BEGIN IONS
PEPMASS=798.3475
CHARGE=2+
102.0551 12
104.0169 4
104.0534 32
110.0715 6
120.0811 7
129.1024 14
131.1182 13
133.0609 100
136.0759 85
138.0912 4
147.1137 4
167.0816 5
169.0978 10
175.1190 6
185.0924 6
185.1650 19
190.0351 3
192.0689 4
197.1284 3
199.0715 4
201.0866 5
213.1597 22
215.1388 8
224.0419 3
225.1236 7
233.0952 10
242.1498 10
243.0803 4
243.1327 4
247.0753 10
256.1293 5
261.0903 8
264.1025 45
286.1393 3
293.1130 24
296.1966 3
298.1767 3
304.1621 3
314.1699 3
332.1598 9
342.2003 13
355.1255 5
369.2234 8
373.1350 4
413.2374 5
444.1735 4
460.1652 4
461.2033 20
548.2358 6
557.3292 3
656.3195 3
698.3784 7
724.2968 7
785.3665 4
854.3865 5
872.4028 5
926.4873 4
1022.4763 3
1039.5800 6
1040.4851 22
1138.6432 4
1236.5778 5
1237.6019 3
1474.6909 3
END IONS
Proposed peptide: VLEAN(deam)GAESPAYEMN
ID confidence: 0.95
Next best: n/a
Calculated mass: 1594.6821 Da
Precursor error: -1.0 ppm
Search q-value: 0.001
Precursor neutral mass: 1594.680 Da
Order not fixed by the main ion series: V1-L2, N5-A7, P10-A11, Y12-E13
Fragment matches:
immonium E 102.0551
immonium M 104.0534
y1 133.0609
immonium Y 136.0759
int SP-H2O 167.0816
int PA 169.0978
int SP 185.0924
a2 185.1650
int EA 201.0866
b2 213.1597
int LE-CO 215.1388
int LE-H2O 225.1236
int EM-CO 233.0952
int EM-H2O 243.0803
int LE 243.1327
y2-NH3 247.0753
int SPA 256.1293
int EM 261.0903
y2 264.1025
int YE 293.1130
int LEA 314.1699
int PAY 332.1598
b3 342.2003
int EAN(deam)G 373.1350
b4 413.2374
int PAYE 461.2033
b7 656.3195
y6 724.2968
b8 785.3665
b9-H2O 854.3865
b9 872.4028
b11-H2O 1022.4763
b11 1040.4851

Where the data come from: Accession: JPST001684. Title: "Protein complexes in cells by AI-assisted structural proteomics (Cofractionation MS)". Sample origin: Bacillus subtilis subsp. subtilis str. 168. The sample: strain: 168. The proteins were cleaved with trypsin. Data were collected on Q Exactive.